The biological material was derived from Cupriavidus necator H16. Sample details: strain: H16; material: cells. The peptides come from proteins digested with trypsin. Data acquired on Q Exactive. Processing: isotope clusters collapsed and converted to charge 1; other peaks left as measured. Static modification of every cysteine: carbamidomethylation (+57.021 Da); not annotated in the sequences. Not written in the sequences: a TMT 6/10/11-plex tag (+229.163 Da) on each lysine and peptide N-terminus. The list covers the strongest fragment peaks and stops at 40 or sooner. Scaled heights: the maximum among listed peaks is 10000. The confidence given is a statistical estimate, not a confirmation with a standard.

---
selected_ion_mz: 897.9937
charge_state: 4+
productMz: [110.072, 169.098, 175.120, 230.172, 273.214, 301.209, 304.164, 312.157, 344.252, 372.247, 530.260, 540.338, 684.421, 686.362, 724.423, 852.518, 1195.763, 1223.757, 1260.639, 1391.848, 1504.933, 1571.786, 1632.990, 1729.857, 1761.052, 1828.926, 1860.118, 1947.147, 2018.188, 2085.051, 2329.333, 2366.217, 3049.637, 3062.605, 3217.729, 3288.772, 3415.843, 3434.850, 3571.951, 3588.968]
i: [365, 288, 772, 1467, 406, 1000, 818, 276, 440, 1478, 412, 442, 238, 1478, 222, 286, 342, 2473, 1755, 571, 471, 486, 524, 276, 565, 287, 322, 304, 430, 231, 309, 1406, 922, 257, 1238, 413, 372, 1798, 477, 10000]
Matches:
#1 AAPAP[+15.9949]AAAKPALQQVSAPVDFAALGDRPEER | fair
Precursor neutral mass: 3587.946 Da
Interpreted peaks:
  175.120 y1 +R
  304.164 y2 +E
  530.260 y4 +PE
  686.362 y5 +R
  1260.639 y11
  1571.786 y14 +PVD
  1729.857 y16 +SA
  1828.926 y17 +V
  2085.051 y19 +QQ
  2366.217 y22 +PAL
  3049.637 y27
  3217.729 y29 +PA
  3288.772 y30 +A
  301.209 b1 +A
  372.247 b2 +A
  540.338 b4 +PA
  724.423 b6 +P[+15.9949]A
  1223.757 b9 +AAK
  1391.848 b11 +PA
  1504.933 b12 +L
  1632.990 b13 +Q
  1761.052 b14 +Q
  1860.118 b15 +V
  1947.147 b16 +S
  2018.188 b17 +A
  2329.333 b20 +PVD
  273.214 a1
  344.252 a2
  1195.763 a9
  3588.968 precursor
  169.098 int(AP)
  312.157 int(PVD)
  230.172 tag ion